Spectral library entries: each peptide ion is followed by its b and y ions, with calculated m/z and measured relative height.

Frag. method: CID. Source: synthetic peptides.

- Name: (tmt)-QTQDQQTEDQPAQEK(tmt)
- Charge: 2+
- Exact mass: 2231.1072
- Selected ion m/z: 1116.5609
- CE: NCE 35
Product m/z,intensity,assignment
358.229,6,b1
376.276,11,y1
459.276,6,b2
505.318,9,y2
587.335,8,b3
633.377,10,y3
701.854,2,y10 2+
702.362,74,b4
704.414,9,y4
801.467,69,y5
830.421,14,b5
929.525,59,y6
937.950,1,y14 2+
958.479,20,b6
1044.552,20,y7
1059.527,9,b7
1173.595,8,y8
1188.569,15,b8
1274.643,17,y9
1303.596,100,b9
1402.701,5,y10
1431.655,41,b10
1530.760,21,y11
1599.745,7,b12
1645.787,6,y12
1727.803,5,b13
1773.845,2,y13
1856.846,10,b14
1874.893,7,y14

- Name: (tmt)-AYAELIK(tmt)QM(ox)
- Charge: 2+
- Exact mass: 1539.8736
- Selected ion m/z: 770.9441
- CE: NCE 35
Product m/z,intensity,assignment
301.207,22,b1
464.271,23,b2
535.308,19,b3
620.844,1,y8 2+
624.392,100,b7 2+
651.370,28,y3
664.350,49,b4
688.421,88,b8 2+
764.454,2,y4
777.434,32,b5
877.538,16,y5
890.518,43,b6
1006.580,11,y6
1077.618,14,y7
1240.681,13,y8
1247.776,14,b7

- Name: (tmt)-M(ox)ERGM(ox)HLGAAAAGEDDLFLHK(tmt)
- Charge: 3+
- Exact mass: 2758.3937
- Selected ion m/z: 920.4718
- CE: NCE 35
Product m/z,intensity,assignment
376.276,20,y1
501.303,10,y6 2+
513.335,40,y2
626.419,30,y3
662.349,10,b3
693.845,10,b11 2+
729.363,20,b12 2+
758.404,10,y12 2+
773.487,20,y4
822.395,10,b14 2+
866.406,100,b5
879.909,40,b15 2+
886.571,40,y5
937.422,30,b16 2+
993.964,20,b17 2+
1001.598,20,y6
1116.625,10,y7
1124.040,30,b19 2+
1192.570,30,b20 2+
1302.689,40,y9
1373.726,10,y10

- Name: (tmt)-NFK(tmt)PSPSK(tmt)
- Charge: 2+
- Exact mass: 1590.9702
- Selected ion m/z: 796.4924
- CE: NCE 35
Product m/z,intensity,assignment
344.213,7,b1
376.276,15,y1
463.308,11,y2
473.300,2,b4 2+
491.282,19,b2
516.816,2,b5 2+
551.355,10,y6 2+
560.361,32,y3
565.342,3,b6 2+
608.858,4,b7 2+
624.889,20,y7 2+
647.393,44,y4
744.445,100,y5
848.539,74,b3
945.592,3,b4
1032.624,11,b5
1101.703,12,y6
1216.709,5,b7
1248.772,7,y7

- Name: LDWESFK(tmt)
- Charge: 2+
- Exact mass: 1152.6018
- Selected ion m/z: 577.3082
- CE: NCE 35
Product m/z,intensity,assignment
229.118,5,b2
376.276,88,y1
415.198,14,b3
463.253,70,y5 2+
520.766,5,y6 2+
523.344,63,y2
544.240,47,b4
610.376,100,y3
631.272,28,b5
739.419,30,y4
778.341,33,b6
925.498,9,y5

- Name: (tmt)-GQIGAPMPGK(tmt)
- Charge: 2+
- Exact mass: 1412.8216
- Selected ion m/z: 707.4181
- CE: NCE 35
Product m/z,intensity,assignment
287.192,9,b1
376.276,24,y1
415.250,37,b2
433.297,9,y2
500.297,14,y8 2+
528.334,26,b3
530.350,92,y3
564.326,2,y9 2+
585.356,43,b4
656.393,100,b5
661.390,12,y4
753.446,10,b6
758.443,98,y5
829.480,16,y6
884.486,55,b7
886.502,47,y7
981.539,10,b8
999.586,19,y8
1038.560,8,b9
1127.644,2,y9

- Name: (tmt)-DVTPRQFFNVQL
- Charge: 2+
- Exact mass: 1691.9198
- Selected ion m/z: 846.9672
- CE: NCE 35
Product m/z,intensity,assignment
345.197,15,b1
444.266,6,b2
463.766,1,b6 2+
473.272,1,y4
545.313,13,b3
610.835,4,b8 2+
625.338,1,y10 2+
642.366,2,b4
667.856,30,b9 2+
674.872,1,y11 2+
717.391,31,b10 2+
767.409,23,y6
781.420,100,b11 2+
798.467,4,b5
926.526,3,b6
1073.594,2,b7
1148.621,9,y9
1220.662,3,b8
1249.669,6,y10
1334.705,4,b9
1348.737,9,y11
1433.774,6,b10

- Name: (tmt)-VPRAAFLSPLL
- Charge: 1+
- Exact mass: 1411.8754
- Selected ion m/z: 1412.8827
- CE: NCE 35
Product m/z,intensity,assignment
582.393,15,b3
653.430,8,b4
724.467,9,b5
831.497,1,y8
871.535,17,b6
984.619,30,b7
987.599,3,y9
1071.651,43,b8
1084.651,100,y10
1168.704,16,b9
1281.788,82,b10

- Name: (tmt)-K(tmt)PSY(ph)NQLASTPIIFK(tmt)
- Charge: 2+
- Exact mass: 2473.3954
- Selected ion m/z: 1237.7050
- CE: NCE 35
Product m/z,intensity,assignment
376.276,15,y1
523.344,28,y2
587.428,100,b1
636.428,25,y3
684.481,2,b2
685.368,5,b7 2+
720.886,5,b8 2+
730.937,4,y11 2+
749.512,8,y4
771.513,7,b3
846.565,78,y5
852.452,2,y12 2+
863.453,1,b11 2+
919.995,4,b12 2+
944.495,6,y14 2+
947.613,21,y6
976.537,7,b13 2+
1014.543,6,b4
1034.645,27,y7
1050.071,25,b14 2+
1105.682,24,y8
1128.585,10,b5
1218.766,10,y9
1256.644,11,b6
1346.824,7,y10
1369.728,20,b7
1440.765,22,b8
1460.867,6,y11
1527.797,5,b9
1628.845,3,b10
1703.897,2,y12
1725.898,2,b11
1790.929,16,y13
1838.982,14,b12
1887.982,59,y14
1952.066,15,b13

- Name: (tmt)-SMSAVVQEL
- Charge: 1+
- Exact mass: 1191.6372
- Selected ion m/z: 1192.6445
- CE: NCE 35
Product m/z,intensity,assignment
448.243,8,b2
535.275,18,b3
606.312,45,b4
705.380,91,b5
804.449,83,b6
932.507,63,b7
1061.550,100,b8

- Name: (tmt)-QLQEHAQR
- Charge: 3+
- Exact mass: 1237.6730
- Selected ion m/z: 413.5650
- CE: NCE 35
Product m/z,intensity,assignment
175.119,12,y1
256.140,52,y4 2+
303.178,24,y2
320.662,4,y5 2+
358.229,40,b1
374.215,100,y3
384.691,8,y6 2+
433.240,48,b5 2+
441.233,4,y7 2+
468.759,28,b6 2+
471.313,52,b2
511.274,56,y4
532.788,16,b7 2+
599.371,24,b3
640.316,32,y5
728.414,40,b4

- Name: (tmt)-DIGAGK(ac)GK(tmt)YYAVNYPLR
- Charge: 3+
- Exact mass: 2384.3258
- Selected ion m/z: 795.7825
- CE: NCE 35
Product m/z,intensity,assignment
288.203,1,y2
331.685,3,y5 2+
345.197,33,b1
385.256,12,y3
407.237,1,b6 2+
416.737,1,y7 2+
435.748,1,b7 2+
458.281,17,b2
498.269,1,y8 2+
515.303,11,b3
548.319,13,y4
586.340,16,b4
614.377,51,b8 2+
643.361,12,b5
662.362,22,y5
695.908,48,b9 2+
758.430,14,y10 2+
761.430,26,y6
777.440,39,b10 2+
786.940,41,y11 2+
813.467,72,b6
832.468,32,y7
862.493,49,b12 2+
870.488,9,b7
871.993,18,y12 2+
900.504,30,y13 2+
919.514,92,b13 2+
936.022,20,y14 2+
964.533,75,y15 2+
995.531,34,y8
1001.046,35,b14 2+
1021.075,100,y16 2+
1049.572,10,b15 2+
1106.114,40,b16 2+
1158.594,19,y9
1227.746,1,b8
1390.809,1,b9
1572.874,3,y11

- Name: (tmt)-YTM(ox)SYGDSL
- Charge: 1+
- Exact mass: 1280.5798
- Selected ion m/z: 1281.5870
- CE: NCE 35
Product m/z,intensity,assignment
393.234,3,b1
494.281,6,b2
641.278,6,y6
728.349,5,b4
889.361,2,y8
891.412,14,b5
948.433,5,b6
1063.460,100,b7
1150.492,16,b8